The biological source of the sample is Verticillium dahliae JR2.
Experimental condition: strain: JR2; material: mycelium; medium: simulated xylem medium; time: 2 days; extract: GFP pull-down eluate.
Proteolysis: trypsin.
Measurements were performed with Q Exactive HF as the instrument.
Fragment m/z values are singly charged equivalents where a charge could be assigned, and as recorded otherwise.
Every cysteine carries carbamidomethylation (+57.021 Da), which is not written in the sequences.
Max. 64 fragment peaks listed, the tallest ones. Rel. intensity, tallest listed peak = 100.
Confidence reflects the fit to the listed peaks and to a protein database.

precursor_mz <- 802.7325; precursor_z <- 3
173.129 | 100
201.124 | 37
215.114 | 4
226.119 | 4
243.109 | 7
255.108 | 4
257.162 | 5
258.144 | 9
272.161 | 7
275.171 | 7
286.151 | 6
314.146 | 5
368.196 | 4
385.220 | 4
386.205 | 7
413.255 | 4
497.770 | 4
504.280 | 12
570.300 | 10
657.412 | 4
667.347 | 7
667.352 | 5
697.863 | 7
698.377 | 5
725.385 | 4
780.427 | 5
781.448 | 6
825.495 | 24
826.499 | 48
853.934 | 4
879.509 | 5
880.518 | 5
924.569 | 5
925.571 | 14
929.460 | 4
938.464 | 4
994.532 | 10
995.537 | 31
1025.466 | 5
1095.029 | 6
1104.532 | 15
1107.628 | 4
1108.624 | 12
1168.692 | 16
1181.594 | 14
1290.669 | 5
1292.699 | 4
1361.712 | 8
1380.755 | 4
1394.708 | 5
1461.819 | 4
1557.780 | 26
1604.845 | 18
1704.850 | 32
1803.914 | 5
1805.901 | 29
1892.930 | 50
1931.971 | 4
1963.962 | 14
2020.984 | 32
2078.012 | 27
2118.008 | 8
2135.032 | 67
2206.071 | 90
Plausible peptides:
1. SIAGGGASTFYGRPGVNFYTQQK, high
Mods: none
Molecular formula: C108H160N30O33
Mass error: -0.3 ppm
Intensity explained: 65%
Bonds covered: 14 of 22
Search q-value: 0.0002
Order not fixed by the main ion series: S1-I2, G12-R13, P14-F18, T20-Q21, Q22-K23
Peak annotations: 173.129 [a2]; 201.124 [b2]; 243.109 [internal AGGG]; 257.162 [y2-18]; 258.144 [y2-17]; 272.161 [b3]; 275.171 [y2]; 368.196 [b5-18]; 385.220 [y3-18]; 386.205 [b5]; 504.280 [y4]; 667.347 [y5]; 697.863 [y12(2+)]; 938.464 [y16-17(2+)]; 1095.029 [y21-17(2+)]; 1181.594 [y10]; 1394.708 [y12]; 1557.780 [y13]; 1704.850 [y14]; 1805.901 [y15]; 1892.930 [y16]; 1963.962 [y17]; 2020.984 [y18]; 2078.012 [y19]; 2118.008 [y20-17]; 2135.032 [y20]; 2206.071 [y21]